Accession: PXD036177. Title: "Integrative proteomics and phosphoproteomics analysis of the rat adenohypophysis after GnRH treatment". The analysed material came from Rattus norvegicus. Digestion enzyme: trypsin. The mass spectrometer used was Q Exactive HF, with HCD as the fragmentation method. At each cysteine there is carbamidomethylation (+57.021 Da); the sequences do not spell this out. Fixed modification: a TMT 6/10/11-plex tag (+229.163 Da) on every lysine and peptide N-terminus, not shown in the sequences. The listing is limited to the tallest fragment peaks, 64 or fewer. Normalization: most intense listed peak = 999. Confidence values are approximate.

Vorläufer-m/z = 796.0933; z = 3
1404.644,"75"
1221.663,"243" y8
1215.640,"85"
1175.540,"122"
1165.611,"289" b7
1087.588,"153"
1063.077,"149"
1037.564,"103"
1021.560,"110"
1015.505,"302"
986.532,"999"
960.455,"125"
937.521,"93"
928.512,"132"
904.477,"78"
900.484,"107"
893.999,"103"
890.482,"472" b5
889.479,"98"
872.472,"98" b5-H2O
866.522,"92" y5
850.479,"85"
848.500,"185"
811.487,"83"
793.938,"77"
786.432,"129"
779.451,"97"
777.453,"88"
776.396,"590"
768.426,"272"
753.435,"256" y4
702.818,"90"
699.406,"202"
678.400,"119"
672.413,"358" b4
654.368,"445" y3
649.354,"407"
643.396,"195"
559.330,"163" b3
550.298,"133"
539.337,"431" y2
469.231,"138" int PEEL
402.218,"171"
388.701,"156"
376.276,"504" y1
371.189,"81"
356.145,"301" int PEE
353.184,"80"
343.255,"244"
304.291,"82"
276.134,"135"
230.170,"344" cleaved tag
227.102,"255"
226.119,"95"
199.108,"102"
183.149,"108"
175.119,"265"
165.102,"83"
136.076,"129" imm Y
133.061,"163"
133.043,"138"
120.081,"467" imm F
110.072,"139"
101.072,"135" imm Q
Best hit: EISLW(diox)FQPEELVDYK - 90%
Theoretical neutral mass: 2385.2510 Da | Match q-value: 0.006 | Neutral mass: 2385.258 Da | Stretches of unproven order: E1-S3, F6-Q7, P8-E10